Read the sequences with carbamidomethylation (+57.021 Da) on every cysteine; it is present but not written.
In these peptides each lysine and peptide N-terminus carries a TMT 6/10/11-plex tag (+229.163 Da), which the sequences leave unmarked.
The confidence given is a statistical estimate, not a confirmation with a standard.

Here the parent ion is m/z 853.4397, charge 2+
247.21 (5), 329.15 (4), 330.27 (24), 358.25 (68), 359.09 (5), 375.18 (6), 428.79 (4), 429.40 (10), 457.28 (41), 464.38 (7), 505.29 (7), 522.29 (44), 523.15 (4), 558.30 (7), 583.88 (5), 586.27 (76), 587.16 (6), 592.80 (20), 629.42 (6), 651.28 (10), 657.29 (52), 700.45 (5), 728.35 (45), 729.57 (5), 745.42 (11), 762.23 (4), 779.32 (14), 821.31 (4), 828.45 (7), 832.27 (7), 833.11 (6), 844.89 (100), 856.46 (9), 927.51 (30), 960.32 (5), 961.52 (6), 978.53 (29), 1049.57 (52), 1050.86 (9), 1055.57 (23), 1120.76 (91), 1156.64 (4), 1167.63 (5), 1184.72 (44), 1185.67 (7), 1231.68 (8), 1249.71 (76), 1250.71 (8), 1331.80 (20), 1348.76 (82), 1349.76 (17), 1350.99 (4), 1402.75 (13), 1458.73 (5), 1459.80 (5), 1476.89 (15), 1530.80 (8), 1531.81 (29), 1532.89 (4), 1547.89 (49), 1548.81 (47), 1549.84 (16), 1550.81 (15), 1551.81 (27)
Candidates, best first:
1. QVEAAQAQEFAER [99%]
PTMs: only the fixed ones
Elemental formula: C70[13C]4H117N20[15N]O25
Mass error: +0.8 ppm
Intensity explained: 80%
Bond coverage: 12 of 12
Organism: Paratrimastix pyriformis
Peak identities:
375.18,y3
522.29,y4
651.28,y5
779.32,y6
978.53,y8
1049.57,y9
1120.76,y10
1249.71,y11
1348.76,y12
358.25,b1
457.28,b2
586.27,b3
657.29,b4
728.35,b5
856.46,b6
927.51,b7
1055.57,b8
1184.72,b9
1331.80,b10
1402.75,b11
1531.81,b12
505.29,y4-NH3
762.23,y6-NH3
961.52,y8-NH3
1231.68,y11-H2O
1167.63,b9-NH3
330.27,a1
429.40,a2
558.30,a3
629.42,a4
700.45,a5
828.45,a6
1156.64,a9
844.89,parent-H2O++
359.09,b1 isotope
523.15,y4 isotope
587.16,b3 isotope
1185.67,b9 isotope
1250.71,y11 isotope
1349.76,y12 isotope
1532.89,b12 isotope

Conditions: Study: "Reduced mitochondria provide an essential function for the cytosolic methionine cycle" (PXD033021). Sample source (organism): Paratrimastix pyriformis. Protein digestion was performed with trypsin. Acquisition details: instrument Orbitrap Fusion, fragmentation CID. Fragment tolerance: 0.5 m/z.